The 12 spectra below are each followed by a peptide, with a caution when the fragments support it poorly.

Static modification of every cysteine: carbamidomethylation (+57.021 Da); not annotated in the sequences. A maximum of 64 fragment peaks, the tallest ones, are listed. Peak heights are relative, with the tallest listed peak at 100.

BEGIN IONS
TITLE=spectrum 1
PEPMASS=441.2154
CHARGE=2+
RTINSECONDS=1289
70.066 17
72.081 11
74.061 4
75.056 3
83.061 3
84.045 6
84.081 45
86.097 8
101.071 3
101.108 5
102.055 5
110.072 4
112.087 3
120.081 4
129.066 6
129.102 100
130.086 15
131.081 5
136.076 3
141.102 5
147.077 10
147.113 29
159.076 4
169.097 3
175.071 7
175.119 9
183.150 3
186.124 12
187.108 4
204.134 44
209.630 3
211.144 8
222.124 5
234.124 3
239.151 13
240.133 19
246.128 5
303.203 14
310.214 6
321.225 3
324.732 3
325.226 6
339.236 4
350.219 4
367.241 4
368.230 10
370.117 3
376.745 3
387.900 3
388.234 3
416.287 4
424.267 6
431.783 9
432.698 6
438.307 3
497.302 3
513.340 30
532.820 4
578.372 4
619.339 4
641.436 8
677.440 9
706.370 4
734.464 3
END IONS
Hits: unknown

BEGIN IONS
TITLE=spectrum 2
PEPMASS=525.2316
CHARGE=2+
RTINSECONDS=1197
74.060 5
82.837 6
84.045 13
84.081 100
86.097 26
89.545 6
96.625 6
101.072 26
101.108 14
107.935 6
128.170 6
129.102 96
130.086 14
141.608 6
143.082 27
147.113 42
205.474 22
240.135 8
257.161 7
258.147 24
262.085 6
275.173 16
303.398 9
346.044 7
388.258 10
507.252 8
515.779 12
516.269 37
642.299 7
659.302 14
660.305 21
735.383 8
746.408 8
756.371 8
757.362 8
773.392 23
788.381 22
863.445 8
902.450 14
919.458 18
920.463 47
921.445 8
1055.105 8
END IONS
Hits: no peptide assigned

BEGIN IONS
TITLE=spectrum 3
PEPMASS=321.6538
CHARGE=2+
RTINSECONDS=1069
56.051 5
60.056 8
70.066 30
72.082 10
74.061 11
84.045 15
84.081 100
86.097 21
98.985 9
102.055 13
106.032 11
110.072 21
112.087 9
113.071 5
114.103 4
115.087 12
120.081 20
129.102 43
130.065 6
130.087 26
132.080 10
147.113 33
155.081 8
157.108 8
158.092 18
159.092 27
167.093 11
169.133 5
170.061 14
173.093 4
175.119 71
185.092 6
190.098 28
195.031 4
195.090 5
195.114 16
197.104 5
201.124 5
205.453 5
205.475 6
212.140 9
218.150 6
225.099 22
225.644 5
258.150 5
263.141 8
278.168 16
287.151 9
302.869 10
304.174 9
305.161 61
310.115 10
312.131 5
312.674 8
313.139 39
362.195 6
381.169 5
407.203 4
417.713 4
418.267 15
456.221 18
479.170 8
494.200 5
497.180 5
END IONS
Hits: none found

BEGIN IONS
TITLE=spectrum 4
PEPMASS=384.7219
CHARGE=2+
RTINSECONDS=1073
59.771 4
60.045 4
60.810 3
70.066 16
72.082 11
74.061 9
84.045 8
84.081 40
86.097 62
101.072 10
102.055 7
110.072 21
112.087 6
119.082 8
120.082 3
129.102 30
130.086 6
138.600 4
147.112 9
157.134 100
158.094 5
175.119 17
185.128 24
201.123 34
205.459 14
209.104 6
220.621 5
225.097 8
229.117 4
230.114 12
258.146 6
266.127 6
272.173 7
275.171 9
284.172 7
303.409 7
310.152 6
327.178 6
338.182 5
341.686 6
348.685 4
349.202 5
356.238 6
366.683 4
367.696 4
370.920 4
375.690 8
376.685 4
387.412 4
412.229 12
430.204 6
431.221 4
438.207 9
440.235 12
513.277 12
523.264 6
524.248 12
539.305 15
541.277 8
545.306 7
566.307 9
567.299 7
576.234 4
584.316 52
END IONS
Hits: {"AIATHQK": 0.95}
Mods: none
Chemical formula: C33H57N11O10
Precursor error: +0.3 ppm
Bonds covered: 6 of 6
Identified fragments: y1 (147.112), y2 (275.171), y3 (412.229), y4 (513.277), y5 (584.316), y6++ (349.202), b2 (185.128), y1-H2O (129.102), y1-NH3 (130.086), y2-NH3 (258.146), y5-H2O (566.307), a2 (157.134), internal HQ (266.127), internal ATH (310.152), internal ATHQ (438.207), immonium T (74.061), immonium Q-NH3 (84.045), immonium K-NH3 (84.081), immonium L/I (86.097), immonium Q (101.072), immonium H (110.072)

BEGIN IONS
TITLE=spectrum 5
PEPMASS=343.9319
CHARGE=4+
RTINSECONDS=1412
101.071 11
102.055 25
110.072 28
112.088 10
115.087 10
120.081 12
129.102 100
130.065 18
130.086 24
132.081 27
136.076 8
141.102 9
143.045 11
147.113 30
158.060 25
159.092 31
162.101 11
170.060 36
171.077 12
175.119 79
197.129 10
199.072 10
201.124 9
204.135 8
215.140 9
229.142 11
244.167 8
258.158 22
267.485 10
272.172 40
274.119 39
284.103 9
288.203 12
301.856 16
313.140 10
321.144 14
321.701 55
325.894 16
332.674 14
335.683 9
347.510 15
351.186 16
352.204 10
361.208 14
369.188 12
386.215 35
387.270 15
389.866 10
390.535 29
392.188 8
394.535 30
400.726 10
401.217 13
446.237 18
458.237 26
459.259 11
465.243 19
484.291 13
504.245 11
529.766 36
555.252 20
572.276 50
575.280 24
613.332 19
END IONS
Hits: {"WKEEDRKPER": 0.85}
Mods: none
Chemical formula: C59H93N19O19
Precursor error: +6.5 ppm
Bonds covered: 6 of 9
Identified fragments: y1 (175.119), y3 (401.217), y5+++ (229.142), y6++ (400.726), y6+++ (267.485), y7++ (465.243), y8++ (529.766), b4-H2O (555.252), precursor+++ (458.237), immonium E (102.055), immonium R-NH3 (112.088), immonium W (159.092)

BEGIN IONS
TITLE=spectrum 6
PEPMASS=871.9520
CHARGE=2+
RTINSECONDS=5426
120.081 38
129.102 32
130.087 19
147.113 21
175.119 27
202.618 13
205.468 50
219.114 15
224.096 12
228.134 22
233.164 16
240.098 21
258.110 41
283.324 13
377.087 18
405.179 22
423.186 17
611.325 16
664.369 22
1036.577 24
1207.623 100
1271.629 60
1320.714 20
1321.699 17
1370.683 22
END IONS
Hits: no peptide assigned

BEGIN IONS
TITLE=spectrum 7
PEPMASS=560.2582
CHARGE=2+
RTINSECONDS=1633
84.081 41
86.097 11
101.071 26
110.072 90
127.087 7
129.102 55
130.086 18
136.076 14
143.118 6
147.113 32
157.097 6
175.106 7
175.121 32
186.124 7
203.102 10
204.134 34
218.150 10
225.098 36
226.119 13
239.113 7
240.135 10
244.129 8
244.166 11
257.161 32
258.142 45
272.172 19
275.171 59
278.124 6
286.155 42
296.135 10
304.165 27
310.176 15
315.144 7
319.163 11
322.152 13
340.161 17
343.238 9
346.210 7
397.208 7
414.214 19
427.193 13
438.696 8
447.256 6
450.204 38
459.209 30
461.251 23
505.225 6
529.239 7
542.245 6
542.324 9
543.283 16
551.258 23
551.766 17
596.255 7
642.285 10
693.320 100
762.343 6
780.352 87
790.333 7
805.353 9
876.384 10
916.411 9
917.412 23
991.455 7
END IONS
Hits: {"GSVAYHADDGK": 0.95}
Mods: none
Chemical formula: C47H70N14O18
Precursor error: +2.3 ppm
Bonds covered: 7 of 10
Identified fragments: y1 (147.113), y2 (204.134), y3 (319.163), y5 (505.225), y6 (642.285), y7 (805.353), y8 (876.384), y8++ (438.696), b3 (244.129), y1-H2O (129.102), y1-NH3 (130.086), y2-H2O (186.124), b3-H2O (226.119), precursor-H2O++ (551.258), internal SVA-H2O (240.135), internal SVA (258.142), immonium K-NH3 (84.081), immonium H (110.072), immonium Y (136.076)

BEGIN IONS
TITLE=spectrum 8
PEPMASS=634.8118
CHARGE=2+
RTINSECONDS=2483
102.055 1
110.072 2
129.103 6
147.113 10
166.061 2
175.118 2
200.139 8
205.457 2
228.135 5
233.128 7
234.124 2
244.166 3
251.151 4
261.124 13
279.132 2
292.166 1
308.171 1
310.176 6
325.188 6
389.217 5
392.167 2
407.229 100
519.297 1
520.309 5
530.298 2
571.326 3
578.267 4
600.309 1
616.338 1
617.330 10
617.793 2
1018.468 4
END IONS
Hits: no peptide assigned

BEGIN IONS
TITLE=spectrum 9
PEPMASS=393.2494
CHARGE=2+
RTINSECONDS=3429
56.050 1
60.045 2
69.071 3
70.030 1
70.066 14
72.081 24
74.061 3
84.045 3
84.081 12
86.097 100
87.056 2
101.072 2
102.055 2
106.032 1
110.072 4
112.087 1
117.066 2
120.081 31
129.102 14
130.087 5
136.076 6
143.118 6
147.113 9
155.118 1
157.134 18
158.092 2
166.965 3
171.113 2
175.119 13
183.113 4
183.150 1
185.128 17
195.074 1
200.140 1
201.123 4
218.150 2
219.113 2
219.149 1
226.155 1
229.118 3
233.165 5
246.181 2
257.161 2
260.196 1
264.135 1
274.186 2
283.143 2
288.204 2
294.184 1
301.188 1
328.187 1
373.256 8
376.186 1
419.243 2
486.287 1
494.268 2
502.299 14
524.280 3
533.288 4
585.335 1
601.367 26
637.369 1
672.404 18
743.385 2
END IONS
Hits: {"IAVEVVR": 0.95}
Mods: none
Chemical formula: C35H64N10O10
Precursor error: +4.5 ppm
Bonds covered: 6 of 6
Identified fragments: y1 (175.119), y2 (274.186), y3 (373.256), y4 (502.299), y5 (601.367), y5++ (301.188), y6 (672.404), b2 (185.128), y1-NH3 (158.092), y2-NH3 (257.161), a2 (157.134), internal AV-CO (143.118), internal AV (171.113), internal VE-CO (201.123), internal VE (229.118), internal VEV (328.187), immonium V (72.081), immonium E-H2O (84.045), immonium L/I (86.097), immonium E (102.055), immonium R-NH3 (112.087)

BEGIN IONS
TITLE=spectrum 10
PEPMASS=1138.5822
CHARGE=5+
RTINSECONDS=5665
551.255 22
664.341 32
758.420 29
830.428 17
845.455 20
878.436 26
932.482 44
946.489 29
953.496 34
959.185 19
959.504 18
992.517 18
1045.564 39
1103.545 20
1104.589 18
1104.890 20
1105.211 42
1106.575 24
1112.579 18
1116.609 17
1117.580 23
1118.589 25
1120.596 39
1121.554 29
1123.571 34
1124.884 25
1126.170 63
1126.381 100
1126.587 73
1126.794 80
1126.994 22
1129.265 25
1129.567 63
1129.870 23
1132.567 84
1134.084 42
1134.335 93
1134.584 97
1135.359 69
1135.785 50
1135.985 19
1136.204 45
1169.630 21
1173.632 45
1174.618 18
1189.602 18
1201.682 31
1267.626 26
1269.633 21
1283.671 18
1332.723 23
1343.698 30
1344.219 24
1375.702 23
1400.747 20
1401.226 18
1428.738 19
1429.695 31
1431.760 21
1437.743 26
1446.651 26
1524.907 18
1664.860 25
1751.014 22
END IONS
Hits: no reliable match

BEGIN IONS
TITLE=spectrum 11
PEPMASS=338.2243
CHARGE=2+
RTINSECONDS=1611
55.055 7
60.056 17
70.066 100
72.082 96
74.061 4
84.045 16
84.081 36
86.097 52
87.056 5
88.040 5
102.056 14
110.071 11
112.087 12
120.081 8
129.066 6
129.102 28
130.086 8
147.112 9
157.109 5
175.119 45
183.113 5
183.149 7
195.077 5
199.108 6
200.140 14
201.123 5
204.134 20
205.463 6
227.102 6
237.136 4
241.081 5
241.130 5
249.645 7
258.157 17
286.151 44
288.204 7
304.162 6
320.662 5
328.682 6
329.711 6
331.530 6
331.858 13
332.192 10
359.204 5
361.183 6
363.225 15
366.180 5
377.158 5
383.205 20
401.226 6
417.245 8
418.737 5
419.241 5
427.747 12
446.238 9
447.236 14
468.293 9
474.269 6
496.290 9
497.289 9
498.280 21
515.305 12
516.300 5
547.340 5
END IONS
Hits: not identified

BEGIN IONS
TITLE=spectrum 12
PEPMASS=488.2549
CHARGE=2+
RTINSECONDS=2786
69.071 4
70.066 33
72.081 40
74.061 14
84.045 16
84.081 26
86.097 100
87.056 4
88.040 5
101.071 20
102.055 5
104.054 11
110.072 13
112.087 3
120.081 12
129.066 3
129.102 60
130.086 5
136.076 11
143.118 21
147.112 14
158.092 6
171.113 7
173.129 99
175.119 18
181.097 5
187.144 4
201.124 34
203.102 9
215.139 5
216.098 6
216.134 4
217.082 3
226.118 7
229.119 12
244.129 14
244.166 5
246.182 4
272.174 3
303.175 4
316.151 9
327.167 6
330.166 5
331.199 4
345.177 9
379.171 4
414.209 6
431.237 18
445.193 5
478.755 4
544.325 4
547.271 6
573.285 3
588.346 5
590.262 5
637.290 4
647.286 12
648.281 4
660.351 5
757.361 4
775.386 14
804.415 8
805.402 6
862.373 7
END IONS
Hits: {"LSDIGVEDK": 0.20, "SLDPSESLK": 0.15}
Different peptides fit this precursor.
Identified fragments for the first candidate: y1 (147.112), y5 (547.271), y6 (660.351), y7 (775.386), b2 (201.124), b3 (316.151), y1-H2O (129.102), y1-NH3 (130.086), y2-H2O (244.129), y7-H2O (757.361), a2 (173.129), internal IG-CO (143.118), internal IG (171.113), internal DI (229.119), immonium V (72.081), immonium E-H2O (84.045), immonium K-NH3 (84.081), immonium L/I (86.097), immonium D (88.040), immonium E (102.055)

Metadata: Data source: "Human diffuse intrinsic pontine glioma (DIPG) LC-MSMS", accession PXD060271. The biological source of the sample is Homo sapiens. The study examines how H3.3K27M oncohistones drive CREB5/ID1 expression to sustain stem-like states in diffuse intrinsic pontine glioma (DIPG) cells, and how CREB5 works with the chromatin remodeler BRG1. This dataset is an anti-Flag immunoprecipitation mass spectrometry experiment in DIPG cells, comparing a Flag-tagged bait with an empty vector control. Digested with trypsin. Peptides were fragmented with HCD and the spectra were recorded on Q Exactive HF.